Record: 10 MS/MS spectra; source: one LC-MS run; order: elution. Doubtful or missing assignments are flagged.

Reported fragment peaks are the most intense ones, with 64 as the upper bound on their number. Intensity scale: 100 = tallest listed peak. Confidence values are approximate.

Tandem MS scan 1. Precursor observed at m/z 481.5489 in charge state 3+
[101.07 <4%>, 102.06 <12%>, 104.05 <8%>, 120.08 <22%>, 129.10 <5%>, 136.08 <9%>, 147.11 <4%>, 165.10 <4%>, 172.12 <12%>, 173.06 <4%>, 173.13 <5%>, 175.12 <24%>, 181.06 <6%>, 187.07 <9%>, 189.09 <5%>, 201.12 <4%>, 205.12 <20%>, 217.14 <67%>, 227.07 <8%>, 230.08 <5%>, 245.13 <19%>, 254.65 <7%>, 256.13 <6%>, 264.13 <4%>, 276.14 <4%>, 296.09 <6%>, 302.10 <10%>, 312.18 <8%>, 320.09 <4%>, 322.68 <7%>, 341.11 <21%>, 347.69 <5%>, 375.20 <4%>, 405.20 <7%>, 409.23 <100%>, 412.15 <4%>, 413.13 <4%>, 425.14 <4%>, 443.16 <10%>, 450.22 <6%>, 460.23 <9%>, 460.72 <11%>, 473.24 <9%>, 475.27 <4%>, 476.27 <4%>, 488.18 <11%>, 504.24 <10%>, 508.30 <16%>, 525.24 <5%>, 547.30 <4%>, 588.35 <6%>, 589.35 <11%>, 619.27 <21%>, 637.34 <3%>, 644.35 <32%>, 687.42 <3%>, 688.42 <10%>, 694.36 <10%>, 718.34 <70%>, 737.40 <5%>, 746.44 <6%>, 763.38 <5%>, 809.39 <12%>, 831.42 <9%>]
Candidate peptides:
1. EN(+0.98)NFQDGEVPHR	65%
2. ENN(+0.98)FQDGEVPHR	30%
The fragments leave the site open.
Fragment ions for the first candidate: 409.23 = y3; 175.12 = y1; 120.08 = imm(F); 341.11 = b3-H2O; 205.12 = y3²⁺; 508.30 = y4; 809.39 = y7; 102.06 = a1; 488.18 = b4-H2O; 460.72 = y8-NH3²⁺; 694.36 = y6; 302.10 = int(DGE); 187.07 = int(GE); 227.07 = b2-H2O; 312.18 = y2; 405.20 = y7²⁺; 254.65 = y4²⁺; 230.08 = int(N(+0.98)N); 347.69 = y6²⁺; 276.14 = int(FQ); 173.06 = int(DG); 101.07 = imm(Q); 637.34 = y5

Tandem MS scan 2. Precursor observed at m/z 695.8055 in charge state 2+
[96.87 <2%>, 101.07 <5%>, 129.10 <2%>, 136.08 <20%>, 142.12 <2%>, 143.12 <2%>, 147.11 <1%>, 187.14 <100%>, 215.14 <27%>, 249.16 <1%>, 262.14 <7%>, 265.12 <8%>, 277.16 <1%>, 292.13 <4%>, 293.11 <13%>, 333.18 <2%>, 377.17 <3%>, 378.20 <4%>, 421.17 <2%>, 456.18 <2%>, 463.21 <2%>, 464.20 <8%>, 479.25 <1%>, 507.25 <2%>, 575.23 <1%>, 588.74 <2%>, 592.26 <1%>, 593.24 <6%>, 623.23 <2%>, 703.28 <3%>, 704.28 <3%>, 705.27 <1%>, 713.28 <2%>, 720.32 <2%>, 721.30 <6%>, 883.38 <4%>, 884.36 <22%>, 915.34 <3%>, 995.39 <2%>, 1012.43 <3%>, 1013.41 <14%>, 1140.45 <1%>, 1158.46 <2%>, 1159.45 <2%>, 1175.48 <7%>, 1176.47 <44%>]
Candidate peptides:
1. TIYEYQESN(+0.98)DK	99%
Modified residues: deamidation on N9 | Calculated monoisotopic mass: 1389.5936 Da | Bonds covered: 9 of 10 | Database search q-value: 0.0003
Fragment ions: 187.14 = a2; 1176.47 = y9; 215.14 = b2; 884.36 = y7; 136.08 = imm(Y); 1013.41 = y8; 293.11 = int(YE); 265.12 = int(YE-CO); 464.20 = y4; 262.14 = y2; 721.30 = y6; 593.24 = y5; 101.07 = imm(Q); 292.13 = int(YQ); 378.20 = b3; 704.28 = y6-NH3; 703.28 = y6-H2O; 377.17 = y3; 995.39 = y8-H2O; 507.25 = b4; 1159.45 = y9-NH3; 588.74 = y9²⁺; 456.18 = int(YEY); 129.10 = y1-H2O; 421.17 = int(EYQ); 1158.46 = y9-H2O; 575.23 = y5-H2O; 147.11 = y1; 249.16 = int(IY-CO); 479.25 = a4; 277.16 = int(IY)

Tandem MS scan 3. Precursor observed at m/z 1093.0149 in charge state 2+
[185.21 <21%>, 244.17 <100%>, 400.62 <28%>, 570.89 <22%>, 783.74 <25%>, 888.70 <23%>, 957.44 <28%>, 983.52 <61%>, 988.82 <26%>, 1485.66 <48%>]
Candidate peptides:
1. LVEDEIDEEEGPQKEEAPK with an M+1 precursor	60%
2. something unlisted	40%
Fragment ions: 244.17 = y2; 983.52 = y9; 1485.66 = y13

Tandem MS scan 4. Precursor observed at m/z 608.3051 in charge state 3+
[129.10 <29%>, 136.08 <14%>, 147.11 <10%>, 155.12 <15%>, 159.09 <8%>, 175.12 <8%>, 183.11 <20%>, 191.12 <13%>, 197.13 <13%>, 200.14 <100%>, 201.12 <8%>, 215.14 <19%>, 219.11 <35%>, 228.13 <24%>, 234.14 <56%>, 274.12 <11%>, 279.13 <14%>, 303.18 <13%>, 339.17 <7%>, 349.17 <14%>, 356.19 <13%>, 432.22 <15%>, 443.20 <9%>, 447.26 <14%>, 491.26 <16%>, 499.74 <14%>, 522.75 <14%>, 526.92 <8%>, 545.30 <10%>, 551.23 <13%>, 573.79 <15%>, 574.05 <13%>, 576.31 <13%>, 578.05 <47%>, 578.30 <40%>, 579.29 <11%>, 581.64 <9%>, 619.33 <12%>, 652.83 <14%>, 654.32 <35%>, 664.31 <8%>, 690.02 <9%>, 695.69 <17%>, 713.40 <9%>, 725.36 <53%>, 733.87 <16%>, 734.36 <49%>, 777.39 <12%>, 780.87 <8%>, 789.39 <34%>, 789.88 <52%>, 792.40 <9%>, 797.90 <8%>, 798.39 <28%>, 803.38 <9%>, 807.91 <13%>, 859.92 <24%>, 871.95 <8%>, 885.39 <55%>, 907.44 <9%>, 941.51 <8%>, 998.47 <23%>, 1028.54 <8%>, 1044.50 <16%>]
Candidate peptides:
1. NLQYFIHDKISN(+0.98)DSK	98%
Modified residues: deamidation on N12 | Calculated monoisotopic mass: 1821.8897 Da | Bonds covered: 12 of 14 | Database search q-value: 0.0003
Fragment ions: 200.14 = a2; 234.14 = y2; 725.36 = y12-H2O²⁺; 789.88 = y13-NH3²⁺; 734.36 = y12²⁺; 789.39 = y13-H2O²⁺; 129.10 = y1-H2O; 798.39 = y13²⁺; 228.13 = b2; 183.11 = int(IS-H2O); 1044.50 = y9; 652.83 = y11²⁺; 522.75 = y9²⁺; 349.17 = y3; 136.08 = imm(Y); 551.23 = y5; 356.19 = b3; 579.29 = y10²⁺; 147.11 = y1; 907.44 = y8; 792.40 = y7; 664.31 = y6; 201.12 = int(IS); 339.17 = b3-NH3

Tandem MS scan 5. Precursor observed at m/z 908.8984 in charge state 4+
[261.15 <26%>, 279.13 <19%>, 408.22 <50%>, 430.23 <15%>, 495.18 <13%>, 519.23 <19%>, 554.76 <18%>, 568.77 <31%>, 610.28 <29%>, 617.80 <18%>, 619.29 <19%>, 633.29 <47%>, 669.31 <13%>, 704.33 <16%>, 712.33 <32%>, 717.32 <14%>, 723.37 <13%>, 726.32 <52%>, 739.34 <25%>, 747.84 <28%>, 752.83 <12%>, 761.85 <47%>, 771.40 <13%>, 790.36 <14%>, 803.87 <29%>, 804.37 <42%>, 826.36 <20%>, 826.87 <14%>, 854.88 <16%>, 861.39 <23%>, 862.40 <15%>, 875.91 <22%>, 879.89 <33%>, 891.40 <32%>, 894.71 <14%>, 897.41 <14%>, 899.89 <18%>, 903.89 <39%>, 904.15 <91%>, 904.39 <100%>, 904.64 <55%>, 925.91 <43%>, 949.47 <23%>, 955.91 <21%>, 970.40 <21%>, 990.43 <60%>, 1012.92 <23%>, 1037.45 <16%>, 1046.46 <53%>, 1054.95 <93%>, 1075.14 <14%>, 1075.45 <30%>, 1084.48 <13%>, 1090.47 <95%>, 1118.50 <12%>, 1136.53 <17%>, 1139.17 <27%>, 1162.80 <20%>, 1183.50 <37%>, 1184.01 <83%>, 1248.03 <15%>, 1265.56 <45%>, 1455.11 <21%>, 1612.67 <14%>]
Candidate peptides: not identified

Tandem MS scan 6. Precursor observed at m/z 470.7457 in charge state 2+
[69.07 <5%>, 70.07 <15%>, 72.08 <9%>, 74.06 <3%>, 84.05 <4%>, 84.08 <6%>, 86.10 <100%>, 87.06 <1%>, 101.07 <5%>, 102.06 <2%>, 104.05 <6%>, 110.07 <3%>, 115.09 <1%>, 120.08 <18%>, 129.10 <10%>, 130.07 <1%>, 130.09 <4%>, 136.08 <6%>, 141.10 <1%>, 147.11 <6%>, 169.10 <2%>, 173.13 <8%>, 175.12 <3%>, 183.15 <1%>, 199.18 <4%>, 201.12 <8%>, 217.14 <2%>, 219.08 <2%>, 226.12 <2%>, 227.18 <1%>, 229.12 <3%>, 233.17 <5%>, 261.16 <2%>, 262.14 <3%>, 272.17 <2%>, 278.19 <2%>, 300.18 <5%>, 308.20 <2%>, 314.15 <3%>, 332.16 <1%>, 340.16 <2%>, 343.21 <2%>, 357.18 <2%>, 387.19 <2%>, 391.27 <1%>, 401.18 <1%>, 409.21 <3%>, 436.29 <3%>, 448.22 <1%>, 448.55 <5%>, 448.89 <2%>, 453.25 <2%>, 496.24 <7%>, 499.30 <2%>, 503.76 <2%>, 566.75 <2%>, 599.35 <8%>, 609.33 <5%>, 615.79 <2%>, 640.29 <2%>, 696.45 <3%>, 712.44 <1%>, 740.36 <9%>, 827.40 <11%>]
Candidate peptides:
1. ISMLSFDK	99%
Modified residues: none | Calculated monoisotopic mass: 939.4736 Da | Bonds covered: 7 of 7 | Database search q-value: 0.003 | Peptide ends: one end was not made by the enzyme
Fragment ions: 86.10 = imm(L/I); 120.08 = imm(F); 827.40 = y7; 129.10 = y1-H2O; 740.36 = y6; 173.13 = a2; 201.12 = b2; 496.24 = y4; 84.08 = imm(K-NH3); 147.11 = y1; 104.05 = imm(M); 609.33 = y5; 130.09 = y1-NH3; 262.14 = y2; 314.15 = b3-H2O; 409.21 = y3; 219.08 = int(SM); 332.16 = b3

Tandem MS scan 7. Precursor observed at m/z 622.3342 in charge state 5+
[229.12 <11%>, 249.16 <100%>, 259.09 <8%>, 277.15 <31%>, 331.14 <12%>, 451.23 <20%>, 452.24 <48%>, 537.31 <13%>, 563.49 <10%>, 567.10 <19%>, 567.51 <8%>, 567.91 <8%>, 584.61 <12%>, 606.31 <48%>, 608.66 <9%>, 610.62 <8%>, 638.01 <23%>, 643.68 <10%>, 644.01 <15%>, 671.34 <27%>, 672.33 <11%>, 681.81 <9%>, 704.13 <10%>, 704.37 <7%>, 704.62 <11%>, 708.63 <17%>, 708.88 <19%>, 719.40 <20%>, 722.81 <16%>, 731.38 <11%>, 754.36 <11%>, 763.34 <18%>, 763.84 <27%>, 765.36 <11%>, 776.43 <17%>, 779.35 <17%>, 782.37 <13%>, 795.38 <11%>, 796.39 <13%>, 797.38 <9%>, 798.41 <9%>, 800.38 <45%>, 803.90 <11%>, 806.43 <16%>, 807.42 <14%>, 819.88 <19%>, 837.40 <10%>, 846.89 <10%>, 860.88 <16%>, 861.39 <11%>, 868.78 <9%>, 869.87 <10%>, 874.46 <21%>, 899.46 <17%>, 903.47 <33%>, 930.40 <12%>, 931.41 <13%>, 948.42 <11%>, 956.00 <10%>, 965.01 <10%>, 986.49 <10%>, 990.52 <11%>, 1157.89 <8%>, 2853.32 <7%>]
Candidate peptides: not identified

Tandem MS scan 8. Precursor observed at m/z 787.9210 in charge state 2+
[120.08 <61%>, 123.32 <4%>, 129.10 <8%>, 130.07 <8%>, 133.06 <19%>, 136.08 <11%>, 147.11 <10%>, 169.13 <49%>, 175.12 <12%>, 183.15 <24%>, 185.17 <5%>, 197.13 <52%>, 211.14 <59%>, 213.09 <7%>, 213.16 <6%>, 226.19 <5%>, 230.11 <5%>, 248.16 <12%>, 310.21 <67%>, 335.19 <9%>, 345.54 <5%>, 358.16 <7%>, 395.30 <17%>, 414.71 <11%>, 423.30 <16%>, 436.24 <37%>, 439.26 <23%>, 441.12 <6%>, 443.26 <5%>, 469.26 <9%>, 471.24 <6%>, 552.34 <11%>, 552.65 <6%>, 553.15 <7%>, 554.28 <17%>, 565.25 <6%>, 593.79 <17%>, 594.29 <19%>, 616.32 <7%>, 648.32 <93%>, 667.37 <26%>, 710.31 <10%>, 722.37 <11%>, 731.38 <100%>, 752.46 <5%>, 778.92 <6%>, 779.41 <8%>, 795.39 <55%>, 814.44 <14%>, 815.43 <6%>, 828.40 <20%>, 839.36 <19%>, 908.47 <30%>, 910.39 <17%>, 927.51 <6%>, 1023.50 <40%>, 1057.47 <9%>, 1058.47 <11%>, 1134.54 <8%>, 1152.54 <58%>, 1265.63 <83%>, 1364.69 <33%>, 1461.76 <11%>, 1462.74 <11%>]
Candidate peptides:
1. IPVLEDLFPDTSTK	99%
Modified residues: none | Calculated monoisotopic mass: 1573.8239 Da | Bonds covered: 12 of 13 | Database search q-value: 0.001 | Peptide ends: one end was not made by the enzyme
Fragment ions: 731.38 = y13²⁺; 648.32 = y6; 1265.63 = y11; 310.21 = b3; 120.08 = imm(F); 211.14 = b2; 1152.54 = y10; 795.39 = y7; 197.13 = int(PV); 169.13 = int(PV-CO); 1023.50 = y9; 436.24 = y4; 1364.69 = y12; 908.47 = y8; 667.37 = b6; 183.15 = a2; 439.26 = int(PVLE); 395.30 = a4; 554.28 = int(PVLED); 423.30 = b4; 248.16 = y2; 552.34 = b5; 1461.76 = y13; 722.37 = y13-H2O²⁺; 147.11 = y1; 335.19 = y3; 1134.54 = y10-H2O; 129.10 = y1-H2O; 779.41 = p-NH3²⁺; 213.09 = int(PD); 358.16 = int(LED); 927.51 = b8; 471.24 = int(LEDL); 778.92 = p-H2O²⁺; 213.16 = int(VL); 185.17 = int(VL-CO)

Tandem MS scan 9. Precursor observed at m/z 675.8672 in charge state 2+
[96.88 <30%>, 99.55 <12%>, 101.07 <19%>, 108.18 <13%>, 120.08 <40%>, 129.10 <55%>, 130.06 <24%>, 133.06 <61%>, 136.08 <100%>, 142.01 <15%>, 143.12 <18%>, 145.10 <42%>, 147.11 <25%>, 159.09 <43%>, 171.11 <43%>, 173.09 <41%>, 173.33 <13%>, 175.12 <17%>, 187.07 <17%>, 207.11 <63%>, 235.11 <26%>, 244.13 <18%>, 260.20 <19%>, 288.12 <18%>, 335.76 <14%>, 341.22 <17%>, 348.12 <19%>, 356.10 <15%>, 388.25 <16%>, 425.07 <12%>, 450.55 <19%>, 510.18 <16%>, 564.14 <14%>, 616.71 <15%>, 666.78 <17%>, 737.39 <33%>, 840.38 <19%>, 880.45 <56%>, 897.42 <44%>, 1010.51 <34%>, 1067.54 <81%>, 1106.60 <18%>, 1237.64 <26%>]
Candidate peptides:
1. IGIGLC(+57.02)FW(+15.99)QLK	75%
2. something unlisted	25%
Fragment ions: 1067.54 = y8; 129.10 = y1-H2O; 897.42 = y6; 171.11 = b2; 159.09 = imm(W); 120.08 = imm(F); 1010.51 = y7; 737.39 = y5; 1237.64 = y10; 147.11 = y1; 101.07 = imm(Q); 260.20 = y2; 143.12 = a2; 341.22 = b4; 388.25 = y3; 510.18 = int(C(+57.02)FW(+15.99))

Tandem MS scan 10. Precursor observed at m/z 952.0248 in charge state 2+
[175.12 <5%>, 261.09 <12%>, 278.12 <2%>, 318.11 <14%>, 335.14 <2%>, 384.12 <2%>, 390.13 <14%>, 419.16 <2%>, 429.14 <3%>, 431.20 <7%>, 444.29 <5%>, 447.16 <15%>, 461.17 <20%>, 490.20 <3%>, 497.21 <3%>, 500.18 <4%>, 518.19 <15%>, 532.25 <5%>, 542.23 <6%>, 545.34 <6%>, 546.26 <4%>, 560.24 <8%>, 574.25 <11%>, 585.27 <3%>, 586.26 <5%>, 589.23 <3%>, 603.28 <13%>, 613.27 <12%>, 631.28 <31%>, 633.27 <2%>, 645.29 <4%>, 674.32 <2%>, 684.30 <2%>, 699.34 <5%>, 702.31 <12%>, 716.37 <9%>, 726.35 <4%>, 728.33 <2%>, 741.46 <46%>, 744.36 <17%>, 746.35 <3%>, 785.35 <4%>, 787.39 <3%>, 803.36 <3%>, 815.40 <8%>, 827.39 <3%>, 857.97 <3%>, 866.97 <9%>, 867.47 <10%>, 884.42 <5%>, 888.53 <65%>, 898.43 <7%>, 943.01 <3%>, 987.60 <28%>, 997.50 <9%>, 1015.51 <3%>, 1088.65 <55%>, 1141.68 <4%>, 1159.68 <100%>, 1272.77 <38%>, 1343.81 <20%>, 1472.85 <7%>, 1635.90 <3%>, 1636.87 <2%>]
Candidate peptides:
1. IGPM(+31.99)EAIATVFPVTGLVR	90%
Modified residues: dioxidation on M4 | Calculated monoisotopic mass: 1902.0285 Da | Bonds covered: 12 of 17 | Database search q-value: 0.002
Fragment ions: 1159.68 = y11; 888.53 = y8; 1088.65 = y10; 741.46 = y7; 1272.77 = y12; 631.28 = b6; 987.60 = y9; 461.17 = int(PM(+31.99)EA); 1343.81 = y13; 744.36 = b7; 447.16 = int(GPM(+31.99)E); 318.11 = int(GPM(+31.99)); 390.13 = int(PM(+31.99)E); 603.28 = a6; 613.27 = b6-H2O; 261.09 = int(PM(+31.99)); 574.25 = int(PM(+31.99)EAI); 867.47 = y16²⁺ M+1; 716.37 = a7; 997.50 = b10-H2O; 866.97 = y16²⁺; 560.24 = b5; 815.40 = b8; 898.43 = b9-H2O; 1472.85 = y14; 431.20 = b4; 542.23 = b5-H2O; 545.34 = y5; 175.12 = y1; 444.29 = y4; 645.29 = int(PM(+31.99)EAIA); 726.35 = b7-H2O; 1141.68 = y11-H2O; 857.97 = y16-H2O²⁺; 1015.51 = b10

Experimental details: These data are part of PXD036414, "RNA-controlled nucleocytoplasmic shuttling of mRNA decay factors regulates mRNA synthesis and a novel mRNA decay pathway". Species: Saccharomyces cerevisiae. Experimental condition: treatment: anti-FLAG pull-down (bait Xrn1-FLAG); extract: SDS-PAGE in-gel tryptic digest. Digestion enzyme: trypsin. The mass spectrometer used was Q Exactive, with HCD as the fragmentation method.